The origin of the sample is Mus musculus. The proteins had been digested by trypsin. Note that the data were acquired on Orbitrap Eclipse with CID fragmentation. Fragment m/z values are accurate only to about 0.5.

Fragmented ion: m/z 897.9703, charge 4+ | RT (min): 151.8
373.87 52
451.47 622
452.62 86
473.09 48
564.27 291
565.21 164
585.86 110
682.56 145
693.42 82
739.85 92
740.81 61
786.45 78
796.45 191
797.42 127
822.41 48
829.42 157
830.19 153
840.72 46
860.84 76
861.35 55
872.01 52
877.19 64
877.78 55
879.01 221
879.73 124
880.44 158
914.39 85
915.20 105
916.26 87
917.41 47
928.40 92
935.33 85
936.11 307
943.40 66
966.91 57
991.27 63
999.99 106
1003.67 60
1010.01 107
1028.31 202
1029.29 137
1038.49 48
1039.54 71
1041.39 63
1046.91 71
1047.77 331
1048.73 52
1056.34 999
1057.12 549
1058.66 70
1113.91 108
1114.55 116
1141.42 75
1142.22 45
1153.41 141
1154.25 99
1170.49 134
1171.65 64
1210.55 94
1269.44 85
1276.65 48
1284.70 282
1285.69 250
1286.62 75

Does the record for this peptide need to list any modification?
Yes. Present: a TMTpro tag on the N-terminus and a TMTpro tag on K26.

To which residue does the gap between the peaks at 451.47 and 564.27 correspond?
The gap amounts to 112.80; the matching residue is leucine or isoleucine (L/I) at residue mass 113.08.

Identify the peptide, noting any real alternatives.
(+304.21)-PGSSYFNLNPFEVLQIDPEVTDEEIK(+304.21)
ID confidence: 99%

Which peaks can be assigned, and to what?
  1056.34 b16(2+)
  451.47 y1
  564.27 y2
  1284.70 b9
  1285.69 b9 13C
  879.01 b13(2+)
  796.45 b5
  682.56 y9(2+)
  1170.49 b8
  797.42 b5 13C
  1113.91 b17(2+)
  999.99 b15(2+)
  1210.55 y18(2+)
  739.85 y10(2+)
  452.62 y1 13C
  935.33 b14(2+)
  693.42 y3
  1039.54 b7-18
  943.40 b6
  1171.65 b8 13C
  822.41 y4
  1038.49 y6

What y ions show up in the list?
y1, y2, y3, y4, y6, y9, y10 and y18.

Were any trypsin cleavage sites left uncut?
Missed sites: 0.

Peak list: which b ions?
b5, b6, b8, b9, b13, b14, b15, b16 and b17.